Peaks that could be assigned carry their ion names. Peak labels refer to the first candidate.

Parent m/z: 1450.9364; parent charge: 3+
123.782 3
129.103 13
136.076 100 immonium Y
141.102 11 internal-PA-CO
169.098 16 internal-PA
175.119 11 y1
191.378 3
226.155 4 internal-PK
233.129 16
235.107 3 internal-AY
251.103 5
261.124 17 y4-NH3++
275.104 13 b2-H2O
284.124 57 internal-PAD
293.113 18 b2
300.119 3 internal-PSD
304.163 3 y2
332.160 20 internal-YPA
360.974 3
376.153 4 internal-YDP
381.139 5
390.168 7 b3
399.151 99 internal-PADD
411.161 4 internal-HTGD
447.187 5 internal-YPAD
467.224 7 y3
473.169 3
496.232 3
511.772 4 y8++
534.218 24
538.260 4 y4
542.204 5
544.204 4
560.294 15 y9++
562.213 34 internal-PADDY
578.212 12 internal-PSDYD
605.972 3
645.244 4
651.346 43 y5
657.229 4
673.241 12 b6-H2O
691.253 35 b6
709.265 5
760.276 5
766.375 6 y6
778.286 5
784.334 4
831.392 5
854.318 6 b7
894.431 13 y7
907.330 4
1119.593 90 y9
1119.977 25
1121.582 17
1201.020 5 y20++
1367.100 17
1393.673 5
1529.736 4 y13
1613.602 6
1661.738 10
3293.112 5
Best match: (+42.01)-SYPADDYESEAAYDPYAYPSDYDMHTGDPKQDLAYER
Match confidence: strong, 90%
Chemical formula: C192H260N44O71S; Error: +1.5 ppm; Bond coverage: 15 of 36; Protein match: Eukaryotic translation initiation factor 3 subunit L (EIF3L, Q9Y262); Protein's organism: Homo sapiens; Neutral mass: 4349.787 Da; Order not shown by the fragments: S1-Y2, A4-D6, E8-A17, Y18-M24, H25-D28

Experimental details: Organism: Homo sapiens. Recorded for this sample: material: primary macrophages; treatment: uninfected; time: 6 h; extract: phosphopeptide enrichment (iron affinity); method: Q Exactive positive DDA top10 HCD, 110 min gradient. The peptides result from digestion with trypsin. Fragmented using HCD.